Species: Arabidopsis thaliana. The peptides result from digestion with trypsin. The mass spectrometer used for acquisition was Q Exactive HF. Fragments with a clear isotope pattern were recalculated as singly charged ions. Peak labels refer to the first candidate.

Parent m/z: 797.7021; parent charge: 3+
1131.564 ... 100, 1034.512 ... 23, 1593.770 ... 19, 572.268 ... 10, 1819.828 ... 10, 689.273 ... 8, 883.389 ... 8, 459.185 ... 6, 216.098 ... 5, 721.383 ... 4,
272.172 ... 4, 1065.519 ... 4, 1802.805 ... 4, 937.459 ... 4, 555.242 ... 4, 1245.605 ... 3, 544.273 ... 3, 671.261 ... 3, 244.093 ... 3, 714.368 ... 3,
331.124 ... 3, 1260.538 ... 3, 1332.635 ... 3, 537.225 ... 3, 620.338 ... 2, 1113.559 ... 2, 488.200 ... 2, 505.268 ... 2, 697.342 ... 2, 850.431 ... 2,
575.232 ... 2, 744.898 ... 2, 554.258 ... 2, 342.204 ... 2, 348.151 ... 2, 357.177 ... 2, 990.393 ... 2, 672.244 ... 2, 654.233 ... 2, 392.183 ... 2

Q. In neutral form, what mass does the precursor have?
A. Neutral mass: 2390.084 Da; formula: (m/z − 1.00728) × 3.

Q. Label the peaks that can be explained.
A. 620.338 = y6; 721.383 = y7 +T; 850.431 = y8 +E; 937.459 = y9 +S; 1034.512 = y10 +P; 1131.564 = y11 +P; 1245.605 = y12 +N; 1332.635 = y13 +S; 1819.828 = y18; 216.098 = b2 +SQ; 331.124 = b3 +D; 459.185 = b4 +Q; 572.268 = b5 +L; 1260.538 = b12; 1113.559 = y11-H2O; 1802.805 = y18-NH3; 554.258 = b5-H2O; 555.242 = b5-NH3; 544.273 = a5; 244.093 = int QD; 357.177 = int DQL; 488.200 = int PSSSE; 575.232 = int PSSSES

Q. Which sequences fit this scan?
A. SQDQLPSSSESNPPSETSSSLAR - near certain

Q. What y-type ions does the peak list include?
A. y6, y7, y8, y9, y10, y11, y12, y13 and y18.

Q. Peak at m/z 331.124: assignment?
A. The peak at m/z 331.124 is the ion b3, which here means the first 3 residues (SQD), charge 1+.

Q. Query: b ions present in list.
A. b2, b3, b4, b5 and b12.